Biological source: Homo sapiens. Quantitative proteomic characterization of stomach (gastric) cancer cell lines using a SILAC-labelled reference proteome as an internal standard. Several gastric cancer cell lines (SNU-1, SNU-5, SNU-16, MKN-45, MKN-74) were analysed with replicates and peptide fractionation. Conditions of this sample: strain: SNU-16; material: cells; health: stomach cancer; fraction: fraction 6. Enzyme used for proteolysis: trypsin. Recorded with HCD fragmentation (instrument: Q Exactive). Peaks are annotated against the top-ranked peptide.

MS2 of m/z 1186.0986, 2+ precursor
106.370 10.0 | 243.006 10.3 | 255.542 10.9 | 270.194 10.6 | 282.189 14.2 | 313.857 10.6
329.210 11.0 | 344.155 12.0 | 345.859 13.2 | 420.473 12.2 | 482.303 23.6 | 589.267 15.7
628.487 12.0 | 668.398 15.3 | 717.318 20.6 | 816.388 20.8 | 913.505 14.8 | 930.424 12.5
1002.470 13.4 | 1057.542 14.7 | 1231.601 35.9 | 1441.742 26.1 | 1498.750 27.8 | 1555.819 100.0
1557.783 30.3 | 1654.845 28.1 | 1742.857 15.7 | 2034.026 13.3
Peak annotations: 1555.819 y(17) | 1231.601 y(13) | 1654.845 y(18) | 1441.742 y(15) | 482.303 y(4) | 816.388 b(10) | 717.318 b(9) | 589.267 b(8) | 668.398 y(6) | 913.505 y(9) | 1057.542 y(11) | 282.189 y(2) | 930.424 b(12) | 344.155 SGAQ internal
Hits:
1. ASASGSGAQVGGPISSGSSASSVTVTR(+6), probability 0.90
Modifications: a heavy SILAC label on R27
Formula: C88[13C]6H161N31O40
Calculated monoisotopic mass: 2370.1718 Da
Mass error: +4.6 ppm
Intensity explained: 64%
Bonds covered: 10 of 26
Protein's organism: Homo sapiens
Neutral mass: 2370.183 Da
Residues whose order the peaks leave open: A1-A8, P13-I14, G17-S18, S19-S21, S22-V23, T24-V25, T26-R27